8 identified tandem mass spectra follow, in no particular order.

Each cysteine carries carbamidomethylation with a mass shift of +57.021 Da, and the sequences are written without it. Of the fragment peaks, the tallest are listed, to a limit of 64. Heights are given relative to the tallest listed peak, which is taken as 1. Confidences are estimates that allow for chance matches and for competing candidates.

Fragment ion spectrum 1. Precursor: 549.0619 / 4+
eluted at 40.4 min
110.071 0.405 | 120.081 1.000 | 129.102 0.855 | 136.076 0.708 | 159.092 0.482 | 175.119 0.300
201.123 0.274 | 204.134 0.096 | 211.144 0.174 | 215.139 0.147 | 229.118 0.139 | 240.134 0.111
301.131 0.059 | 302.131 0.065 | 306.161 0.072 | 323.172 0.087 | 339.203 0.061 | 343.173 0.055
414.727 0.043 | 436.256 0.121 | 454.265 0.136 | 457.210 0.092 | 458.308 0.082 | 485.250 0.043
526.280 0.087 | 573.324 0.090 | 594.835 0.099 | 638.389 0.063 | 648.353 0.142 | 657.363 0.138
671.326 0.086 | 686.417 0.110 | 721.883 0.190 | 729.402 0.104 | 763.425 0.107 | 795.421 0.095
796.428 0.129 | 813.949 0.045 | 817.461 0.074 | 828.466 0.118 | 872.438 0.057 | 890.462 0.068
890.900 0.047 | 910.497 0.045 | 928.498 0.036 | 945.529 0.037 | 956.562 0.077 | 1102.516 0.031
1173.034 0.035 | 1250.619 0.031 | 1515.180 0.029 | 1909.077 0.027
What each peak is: 110.071: Imm-H, 120.081: Imm-F, 129.102: y1-H2O, 211.144: b2, 240.134: internal-PAA, 436.256: b5-H2O, 454.265: b5, 638.389: b7, 648.353: y11-H2O²⁺, 657.363: y11²⁺, 721.883: y12²⁺, 729.402: y6, 813.949: y14²⁺, 828.466: y7, 956.562: y8
Ranking:
* LPAATLALEEDLKVFHNALK (prob. 0.90)
Molecular formula: C101H165N25O29; Bond coverage: 9 of 19; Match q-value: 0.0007; Measured neutral mass: 2192.218 Da

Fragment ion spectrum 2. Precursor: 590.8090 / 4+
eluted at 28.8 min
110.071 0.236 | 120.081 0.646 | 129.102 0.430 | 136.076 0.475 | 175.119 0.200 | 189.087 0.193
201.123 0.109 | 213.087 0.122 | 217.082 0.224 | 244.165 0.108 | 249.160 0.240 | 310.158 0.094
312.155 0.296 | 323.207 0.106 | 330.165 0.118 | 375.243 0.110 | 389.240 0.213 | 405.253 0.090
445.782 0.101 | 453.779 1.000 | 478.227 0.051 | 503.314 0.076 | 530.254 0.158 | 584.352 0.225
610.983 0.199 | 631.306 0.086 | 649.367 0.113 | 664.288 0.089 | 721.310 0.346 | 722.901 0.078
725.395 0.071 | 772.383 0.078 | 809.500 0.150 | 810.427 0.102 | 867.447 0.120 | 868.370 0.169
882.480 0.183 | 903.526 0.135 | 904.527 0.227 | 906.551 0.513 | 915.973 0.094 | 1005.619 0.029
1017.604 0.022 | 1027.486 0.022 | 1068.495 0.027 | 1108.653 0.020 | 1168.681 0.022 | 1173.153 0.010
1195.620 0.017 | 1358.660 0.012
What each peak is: 120.081: Imm-F, 136.076: Imm-Y, 175.119: y1, 189.087: a2, 201.123: internal-LS, 213.087: internal-PD, 217.082: b2, 312.155: b3-H2O, 323.207: internal-PPK, 330.165: b3, 405.253: y7²⁺, 453.779: y8²⁺, 503.314: y9²⁺, 584.352: y5, 610.983: y16³⁺, 649.367: y11²⁺, 722.901: y12²⁺, 809.500: y7, 867.447: y15²⁺, 906.551: y8, 915.973: y16²⁺, 1005.619: y9, 1168.681: y10
Ranking:
* DTLLSPDSSFEYVPPKPKPSR (prob. 0.99)
Molecular formula: C107H166N26O34; Bond coverage: 12 of 20; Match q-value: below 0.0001; Measured neutral mass: 2359.207 Da

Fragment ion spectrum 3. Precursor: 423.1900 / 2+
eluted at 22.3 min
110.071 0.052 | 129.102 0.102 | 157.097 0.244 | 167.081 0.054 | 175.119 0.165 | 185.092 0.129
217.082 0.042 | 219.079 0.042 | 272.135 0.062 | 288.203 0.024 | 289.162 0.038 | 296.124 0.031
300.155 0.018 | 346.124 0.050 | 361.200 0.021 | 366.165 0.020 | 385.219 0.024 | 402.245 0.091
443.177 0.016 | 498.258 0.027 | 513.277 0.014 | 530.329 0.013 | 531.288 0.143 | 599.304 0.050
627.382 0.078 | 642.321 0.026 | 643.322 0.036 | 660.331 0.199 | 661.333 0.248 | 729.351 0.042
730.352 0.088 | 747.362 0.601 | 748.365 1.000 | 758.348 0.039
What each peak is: 175.119: y1, 217.082: b2, 272.135: y2-NH3, 289.162: y2, 296.124: b3-H2O, 730.352: y6
Ranking:
* DTPNENR (prob. 0.90)
Molecular formula: C32H52N12O15; Bond coverage: 4 of 6; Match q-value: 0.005; Measured neutral mass: 844.365 Da

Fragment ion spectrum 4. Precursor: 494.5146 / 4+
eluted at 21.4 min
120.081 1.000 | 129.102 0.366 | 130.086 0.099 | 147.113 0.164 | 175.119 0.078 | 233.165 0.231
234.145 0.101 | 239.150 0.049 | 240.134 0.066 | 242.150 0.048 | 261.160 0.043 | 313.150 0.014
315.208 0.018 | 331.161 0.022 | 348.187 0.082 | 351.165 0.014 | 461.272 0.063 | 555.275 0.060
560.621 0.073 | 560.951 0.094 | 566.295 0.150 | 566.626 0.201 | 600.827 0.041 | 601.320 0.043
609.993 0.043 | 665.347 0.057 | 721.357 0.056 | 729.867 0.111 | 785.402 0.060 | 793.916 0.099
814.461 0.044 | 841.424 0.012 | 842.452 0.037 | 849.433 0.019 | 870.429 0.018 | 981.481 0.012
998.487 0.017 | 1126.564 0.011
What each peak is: 120.081: Imm-F, 129.102: y1-H2O, 130.086: y1-NH3, 147.113: y1, 233.165: a2, 234.145: y2, 242.150: internal-LQ, 261.160: b2, 331.161: y3-NH3, 348.187: y3, 461.272: y4, 600.827: y10²⁺, 609.993: y15³⁺, 665.347: y11²⁺, 721.357: y12-NH3²⁺, 729.867: y12²⁺, 785.402: y13-NH3²⁺, 793.916: y13²⁺, 849.433: y14-NH3²⁺
Ranking:
* FLQKEEQRAQQQLNSK (prob. 0.99)
Molecular formula: C84H139N27O28; Bond coverage: 10 of 15; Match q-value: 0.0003; Measured neutral mass: 1974.029 Da

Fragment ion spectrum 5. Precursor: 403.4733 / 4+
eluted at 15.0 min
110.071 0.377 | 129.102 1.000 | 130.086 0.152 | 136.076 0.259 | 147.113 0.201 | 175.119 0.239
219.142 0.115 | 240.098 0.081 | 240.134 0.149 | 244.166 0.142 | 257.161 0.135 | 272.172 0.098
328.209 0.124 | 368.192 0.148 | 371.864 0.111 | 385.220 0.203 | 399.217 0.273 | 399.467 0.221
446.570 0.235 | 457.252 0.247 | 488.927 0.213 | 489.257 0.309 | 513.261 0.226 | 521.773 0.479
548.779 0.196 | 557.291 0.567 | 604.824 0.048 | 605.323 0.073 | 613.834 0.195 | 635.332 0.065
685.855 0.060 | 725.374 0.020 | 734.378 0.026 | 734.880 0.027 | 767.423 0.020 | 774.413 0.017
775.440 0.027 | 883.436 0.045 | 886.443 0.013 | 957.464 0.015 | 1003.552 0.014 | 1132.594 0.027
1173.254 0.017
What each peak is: 175.119: y1, 219.142: y5³⁺, 240.134: b2-NH3, 257.161: b2, 272.172: y2, 328.209: y5²⁺, 368.192: b3-NH3, 371.864: y9³⁺, 385.220: b3, 399.217: p-NH3⁴⁺, 399.467: p-NH3⁴⁺+i, 457.252: y7²⁺, 513.261: y8-NH3²⁺, 521.773: y8²⁺, 548.779: y9-NH3²⁺, 557.291: y9²⁺, 604.824: y10-H2O²⁺, 605.323: y10-NH3²⁺, 613.834: y10²⁺, 767.423: y6-NH3
Ranking:
* KQQLAEEEARRPR (prob. 0.99)
Molecular formula: C66H115N25O22; Bond coverage: 8 of 12; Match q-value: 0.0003; Measured neutral mass: 1609.864 Da

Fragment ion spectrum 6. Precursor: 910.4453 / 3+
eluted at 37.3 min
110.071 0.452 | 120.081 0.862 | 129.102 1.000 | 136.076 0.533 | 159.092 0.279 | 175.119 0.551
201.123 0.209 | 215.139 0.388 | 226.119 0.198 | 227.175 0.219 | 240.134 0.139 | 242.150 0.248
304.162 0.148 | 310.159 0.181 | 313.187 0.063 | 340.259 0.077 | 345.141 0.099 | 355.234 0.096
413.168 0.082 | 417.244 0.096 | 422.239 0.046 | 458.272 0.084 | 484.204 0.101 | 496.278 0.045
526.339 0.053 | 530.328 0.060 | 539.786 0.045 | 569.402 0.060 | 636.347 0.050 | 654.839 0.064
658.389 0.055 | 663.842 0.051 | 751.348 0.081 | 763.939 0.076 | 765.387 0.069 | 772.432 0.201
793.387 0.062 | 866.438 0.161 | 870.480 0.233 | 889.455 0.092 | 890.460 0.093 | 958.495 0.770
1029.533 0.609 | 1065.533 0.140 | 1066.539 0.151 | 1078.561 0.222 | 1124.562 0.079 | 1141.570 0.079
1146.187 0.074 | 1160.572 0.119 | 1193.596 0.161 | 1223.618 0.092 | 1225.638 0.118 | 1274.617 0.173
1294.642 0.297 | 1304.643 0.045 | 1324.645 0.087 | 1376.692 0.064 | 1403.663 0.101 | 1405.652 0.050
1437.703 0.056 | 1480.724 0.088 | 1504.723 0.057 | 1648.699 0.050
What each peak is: 120.081: Imm-F, 136.076: Imm-Y, 175.119: y1, 215.139: b2, 227.175: internal-LI, 242.150: internal-QL, 304.162: y2, 345.141: internal-TEN, 355.234: internal-QLL, 417.244: y3, 530.328: y4, 539.786: b9²⁺, 569.402: b5, 654.839: b11-H2O²⁺, 658.389: y5, 663.842: b11²⁺, 772.432: y6, 958.495: y8, 1029.533: y9, 1078.561: b9, 1160.572: y10, 1225.638: b10, 1274.617: y11, 1403.663: y12, 1437.703: b12-H2O
Ranking:
* TLIKLCYDAFTENMAGENQLLER (prob. 0.99)
Molecular formula: C118H189N31O39S2; Bond coverage: 15 of 22; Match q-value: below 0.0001; Measured neutral mass: 2728.314 Da

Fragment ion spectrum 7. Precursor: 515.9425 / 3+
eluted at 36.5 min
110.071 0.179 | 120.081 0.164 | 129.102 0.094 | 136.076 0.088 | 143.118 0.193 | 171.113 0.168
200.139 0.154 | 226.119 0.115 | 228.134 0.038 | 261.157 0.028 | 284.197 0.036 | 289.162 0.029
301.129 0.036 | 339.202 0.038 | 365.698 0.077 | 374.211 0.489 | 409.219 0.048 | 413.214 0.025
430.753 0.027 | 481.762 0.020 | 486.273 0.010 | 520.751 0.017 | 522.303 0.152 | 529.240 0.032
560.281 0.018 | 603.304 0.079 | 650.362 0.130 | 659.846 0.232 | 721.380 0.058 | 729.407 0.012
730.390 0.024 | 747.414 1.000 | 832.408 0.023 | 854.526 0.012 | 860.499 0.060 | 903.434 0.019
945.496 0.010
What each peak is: 120.081: Imm-F, 200.139: a2, 228.134: b2, 289.162: y2, 481.762: y7²⁺, 603.304: y9²⁺, 659.846: y10²⁺, 832.408: y6-NH3, 945.496: y7-NH3
Ranking:
* NILNELFQRENR (prob. 0.90)
Molecular formula: C66H108N22O21; Bond coverage: 4 of 11; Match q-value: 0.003; Measured neutral mass: 1544.806 Da

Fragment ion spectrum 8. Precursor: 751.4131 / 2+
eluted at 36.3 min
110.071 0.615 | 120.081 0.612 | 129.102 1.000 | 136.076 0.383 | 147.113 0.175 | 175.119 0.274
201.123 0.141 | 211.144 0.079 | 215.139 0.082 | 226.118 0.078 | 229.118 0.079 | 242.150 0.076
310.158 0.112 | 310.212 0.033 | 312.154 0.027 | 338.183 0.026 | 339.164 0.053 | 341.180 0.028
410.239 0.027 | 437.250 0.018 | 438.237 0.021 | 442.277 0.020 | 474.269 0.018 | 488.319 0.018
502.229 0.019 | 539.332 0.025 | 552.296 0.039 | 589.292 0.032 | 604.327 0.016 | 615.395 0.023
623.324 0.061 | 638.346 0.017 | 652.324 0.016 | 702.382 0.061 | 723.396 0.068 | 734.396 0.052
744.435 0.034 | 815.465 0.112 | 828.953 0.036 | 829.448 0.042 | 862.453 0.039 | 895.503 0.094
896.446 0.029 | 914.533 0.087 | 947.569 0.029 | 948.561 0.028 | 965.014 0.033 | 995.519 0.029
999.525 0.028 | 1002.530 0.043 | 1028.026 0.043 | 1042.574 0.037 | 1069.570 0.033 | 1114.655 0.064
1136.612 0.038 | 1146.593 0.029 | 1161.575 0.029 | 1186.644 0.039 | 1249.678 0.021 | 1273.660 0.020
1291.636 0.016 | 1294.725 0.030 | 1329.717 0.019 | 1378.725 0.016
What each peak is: 175.119: y1, 474.269: y4, 589.292: y5, 702.382: y6, 815.465: y7, 914.533: y8, 1114.655: y10, 1329.717: y12
Ranking:
* ATSQSLVILDELGR (prob. 0.90)
Molecular formula: C64H112N18O23; Bond coverage: 8 of 13; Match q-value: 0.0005; Measured neutral mass: 1500.812 Da

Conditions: Sample from Homo sapiens. Enzyme: trypsin. Peptides were fragmented with HCD.